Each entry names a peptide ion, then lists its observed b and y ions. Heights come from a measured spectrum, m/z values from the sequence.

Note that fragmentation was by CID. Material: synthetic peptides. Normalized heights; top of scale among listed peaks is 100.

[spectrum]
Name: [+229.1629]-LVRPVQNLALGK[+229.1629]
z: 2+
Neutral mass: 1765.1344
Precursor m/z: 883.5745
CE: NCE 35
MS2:
343.254=23.5 [b1];376.276=100.0 [y1];433.297=47.1 [y2];442.323=14.7 [b2];486.806=2.9 [y7^2+];
518.827=5.9 [b7^2+];546.381=38.2 [y3];575.369=14.7 [b8^2+];584.866=5.9 [y9^2+];598.424=29.4 [b3];
610.887=14.7 [b9^2+];617.418=23.5 [y4];662.917=17.7 [y10^2+];667.430=11.8 [b10^2+];695.477=8.8 [b4];
712.451=17.7 [y11^2+];730.502=14.7 [y5];794.545=23.5 [b5];844.545=38.2 [y6];922.604=14.7 [b6];
972.604=11.8 [y7];1036.646=17.7 [b7];1071.672=8.8 [y8];1149.731=17.7 [b8];1168.725=88.2 [y9];
1220.768=38.2 [b9];1324.826=5.9 [y10];1333.852=55.9 [b10];1390.873=58.8 [b11];1423.895=8.8 [y11]

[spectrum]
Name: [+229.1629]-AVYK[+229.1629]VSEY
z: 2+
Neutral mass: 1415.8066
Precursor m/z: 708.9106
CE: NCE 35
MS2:
301.207=12.0 [b1];400.276=15.0 [b2];460.802=36.0 [b4^2+];497.224=2.0 [y4];509.276=2.0 [y6^2+];
510.336=41.0 [b5^2+];553.852=29.0 [b6^2+];563.339=7.0 [b3];618.374=100.0 [b7^2+];854.482=10.0 [y5];
920.597=3.0 [b4];1017.545=23.0 [y6];1019.665=3.0 [b5];1106.697=2.0 [b6];1116.614=19.0 [y7]

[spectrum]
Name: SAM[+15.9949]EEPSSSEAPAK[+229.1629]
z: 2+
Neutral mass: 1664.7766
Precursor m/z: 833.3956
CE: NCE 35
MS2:
376.276=9.4 [y1];435.154=6.2 [b4];447.313=3.1 [y2];544.366=78.1 [y3];551.801=6.2 [y9^2+];
564.197=25.0 [b5];615.403=28.1 [y4];616.322=9.4 [y10^2+];661.250=3.1 [b6];744.445=9.4 [y5];
754.361=9.4 [y12^2+];789.880=12.5 [y13^2+];918.509=6.2 [y7];922.346=3.1 [b9];1051.388=9.4 [b10];
1102.594=100.0 [y9];1122.426=34.4 [b11];1231.637=6.2 [y10];1290.515=3.1 [b13]

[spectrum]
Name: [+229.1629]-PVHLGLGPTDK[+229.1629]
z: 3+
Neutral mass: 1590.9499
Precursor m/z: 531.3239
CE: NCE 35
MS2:
282.179=25.0 [b3^2+];338.721=17.0 [b4^2+];345.205=53.0 [y4^2+];367.232=100.0 [b5^2+];373.716=14.0 [y5^2+];
376.276=23.0 [y1];423.774=58.0 [b6^2+];426.291=16.0 [b2];430.258=6.0 [y6^2+];452.284=75.0 [b7^2+];
458.769=6.0 [y7^2+];491.303=23.0 [y2];500.811=4.0 [b8^2+];515.311=22.0 [y8^2+];551.335=6.0 [b9^2+];
563.350=40.0 [b3];583.840=2.0 [y9^2+];592.350=19.0 [y3];608.848=11.0 [b10^2+];676.434=10.0 [b4];
689.403=68.0 [y4];733.456=11.0 [b5];746.425=61.0 [y5];846.540=16.0 [b6];859.509=6.0 [y6];
903.561=23.0 [b7];916.530=10.0 [y7]